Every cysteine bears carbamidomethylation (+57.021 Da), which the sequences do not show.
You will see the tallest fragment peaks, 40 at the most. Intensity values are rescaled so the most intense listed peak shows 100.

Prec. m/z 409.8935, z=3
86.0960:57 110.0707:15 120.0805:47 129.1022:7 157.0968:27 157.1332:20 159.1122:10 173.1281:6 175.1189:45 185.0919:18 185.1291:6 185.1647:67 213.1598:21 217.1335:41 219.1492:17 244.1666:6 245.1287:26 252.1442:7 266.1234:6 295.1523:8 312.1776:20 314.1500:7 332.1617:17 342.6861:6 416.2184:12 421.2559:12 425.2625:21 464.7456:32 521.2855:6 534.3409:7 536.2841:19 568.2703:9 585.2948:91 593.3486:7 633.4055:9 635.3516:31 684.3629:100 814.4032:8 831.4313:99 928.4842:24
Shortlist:
* VLSPFVCLHR (secure)
Modifications: only the fixed ones
Molecular formula: C56H90N16O13S
Explained intensity: 82%
Cleavages seen: 8 of 9
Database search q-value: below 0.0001
Protein: HEAT repeat-containing protein 1 (TGME49_311030, A0A125YY44)
Residues whose order the peaks leave open: V1-L2
Ion assignments: 175.1189 y(1), 312.1776 y(2), 425.2625 y(3), 585.2948 y(4), 684.3629 y(5), 342.6861 y(5)^2+, 831.4313 y(6), 416.2184 y(6)^2+, 928.4842 y(7), 464.7456 y(7)^2+, 213.1598 b(2), 295.1523 y(2)-NH3, 568.2703 y(4)-NH3, 814.4032 y(6)-NH3, 185.1647 a(2), 157.0968 internal SP-CO, 185.0919 internal SP, 217.1335 internal PF-CO, 245.1287 internal PF, 314.1500 internal SPF-H2O, 332.1617 internal SPF, 86.0960 imm(L/I), 110.0707 imm(H), 120.0805 imm(F)

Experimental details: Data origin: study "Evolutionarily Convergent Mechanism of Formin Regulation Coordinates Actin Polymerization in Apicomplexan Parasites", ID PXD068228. Species: Toxoplasma gondii ME49. Recorded for this sample: strain: ME49; extract: in-gel tryptic digest. Proteolysis was carried out with trypsin. Data acquired on Orbitrap Eclipse.